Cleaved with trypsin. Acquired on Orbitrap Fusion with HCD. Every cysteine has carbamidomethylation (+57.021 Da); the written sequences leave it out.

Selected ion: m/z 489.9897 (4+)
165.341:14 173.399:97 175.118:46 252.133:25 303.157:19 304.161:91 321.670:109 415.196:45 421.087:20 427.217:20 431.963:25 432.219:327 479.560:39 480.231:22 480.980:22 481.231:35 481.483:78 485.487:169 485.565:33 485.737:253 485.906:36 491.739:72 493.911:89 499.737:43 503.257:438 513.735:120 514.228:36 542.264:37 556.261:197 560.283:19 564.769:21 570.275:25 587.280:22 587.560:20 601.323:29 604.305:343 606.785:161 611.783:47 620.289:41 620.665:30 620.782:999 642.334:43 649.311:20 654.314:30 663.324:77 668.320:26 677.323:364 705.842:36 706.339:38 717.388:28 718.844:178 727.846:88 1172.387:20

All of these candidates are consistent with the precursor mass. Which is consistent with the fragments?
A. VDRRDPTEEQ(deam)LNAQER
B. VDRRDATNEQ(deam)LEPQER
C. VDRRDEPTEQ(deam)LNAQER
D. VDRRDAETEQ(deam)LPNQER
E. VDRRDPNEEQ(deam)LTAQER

Choice E (VDRRDPNEEQ(deam)LTAQER). Matched b and y ions per candidate: 9 for A, 5 for B, 9 for C, 6 for D and 16 for E.

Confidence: near certain, 99%
Matched peaks:
  175.118 y1
  252.133 y4^2
  304.161 y2
  321.670 b5^2
  415.196 y3-17
  427.217 b7^2
  432.219 y3
  485.487 parent-18^4
  485.565 b12^3
  485.737 parent-17^4
  491.739 b8^2
  503.257 y4
  556.261 b9^2
  587.280 y5-17
  604.305 y5
  611.783 b10-18^2
  620.782 b10^2
  642.334 b5
  649.311 y11-18^2
  668.320 b11-18^2
  677.323 b11^2
  717.388 y6
  718.844 b12-18^2
  727.846 b12^2